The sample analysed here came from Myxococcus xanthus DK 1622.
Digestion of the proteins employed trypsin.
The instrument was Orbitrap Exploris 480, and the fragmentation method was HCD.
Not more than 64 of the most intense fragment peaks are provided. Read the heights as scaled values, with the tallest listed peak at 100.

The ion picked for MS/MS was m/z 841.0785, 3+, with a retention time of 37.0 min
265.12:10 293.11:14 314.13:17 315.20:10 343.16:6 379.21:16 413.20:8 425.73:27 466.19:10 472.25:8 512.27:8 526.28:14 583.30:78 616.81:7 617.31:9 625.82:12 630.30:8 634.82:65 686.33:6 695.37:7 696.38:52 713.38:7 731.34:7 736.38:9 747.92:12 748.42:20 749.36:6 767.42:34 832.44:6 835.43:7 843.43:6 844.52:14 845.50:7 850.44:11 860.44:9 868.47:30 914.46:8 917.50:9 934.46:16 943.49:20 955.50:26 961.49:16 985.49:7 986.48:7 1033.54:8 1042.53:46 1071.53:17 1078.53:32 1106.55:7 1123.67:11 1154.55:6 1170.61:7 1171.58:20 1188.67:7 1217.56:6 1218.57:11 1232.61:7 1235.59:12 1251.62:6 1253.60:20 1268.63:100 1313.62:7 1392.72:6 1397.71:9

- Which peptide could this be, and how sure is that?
  LVLNDSAFTYEPESSTALGFGFR 0.99

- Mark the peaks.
  265.12	internal TY
293.11	internal YE
314.13	internal PES
343.16	internal LND
379.21	y3+
526.28	y4+
583.30	y5+
625.82	y12-H2O++
634.82	y12++
695.37	b7-H2O+
696.38	y6+
713.38	b7+
767.42	y7+
843.43	b8-NH3+
868.47	y8+
943.49	b9-H2O+
955.50	y9+
961.49	b9+
1042.53	y10+
1106.55	b10-H2O+
1154.55	y11-NH3+
1171.58	y11+
1235.59	b11-H2O+
1253.60	b11+
1268.63	y12+

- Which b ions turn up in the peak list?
  b7, b9 and b11.